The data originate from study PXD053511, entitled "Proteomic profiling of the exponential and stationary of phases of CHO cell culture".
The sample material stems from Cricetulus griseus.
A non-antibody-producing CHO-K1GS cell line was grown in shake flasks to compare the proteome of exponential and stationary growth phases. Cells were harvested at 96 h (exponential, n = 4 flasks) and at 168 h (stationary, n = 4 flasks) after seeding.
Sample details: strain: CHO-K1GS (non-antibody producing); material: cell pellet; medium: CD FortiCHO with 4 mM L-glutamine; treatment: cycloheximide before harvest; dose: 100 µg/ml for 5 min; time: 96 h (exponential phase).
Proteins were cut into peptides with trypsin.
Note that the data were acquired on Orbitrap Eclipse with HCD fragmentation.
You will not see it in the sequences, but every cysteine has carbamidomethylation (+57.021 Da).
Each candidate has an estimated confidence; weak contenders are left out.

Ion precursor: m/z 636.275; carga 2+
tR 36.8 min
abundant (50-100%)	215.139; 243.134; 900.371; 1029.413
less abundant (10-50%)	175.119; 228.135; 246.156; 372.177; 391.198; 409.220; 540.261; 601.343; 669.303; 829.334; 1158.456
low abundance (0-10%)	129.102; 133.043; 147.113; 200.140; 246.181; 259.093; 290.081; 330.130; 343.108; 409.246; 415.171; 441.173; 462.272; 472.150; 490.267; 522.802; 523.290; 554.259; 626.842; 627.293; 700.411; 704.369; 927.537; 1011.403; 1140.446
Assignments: y1 +R = 175.12; y2 +A = 246.16; y3 +Y = 409.22; y4 +M = 540.26; y5 +E = 669.30; y6 +C = 829.33; y6(2+) = 415.17; y7 +A = 900.37; y8 +E = 1029.41; y9 +E = 1158.46; b2 +IE = 243.13; b3 +E = 372.18; y8-H2O = 1011.40; y9-H2O = 1140.45; a2 = 215.14; internal EE = 259.09; internal CE = 290.08; internal EEA = 330.13; imm(C(cam)) = 133.04
Candidate peptides:
1. IEEACEMYAR, probability 99%
Mods: only the fixed ones; Formula: C52H82N14O19S2; Calculated mass: 1270.5322 Da; Explained intensity: 76%; Bond coverage: 9 of 9; Measured neutral mass: 1270.535 Da; Stretches of unproven order: none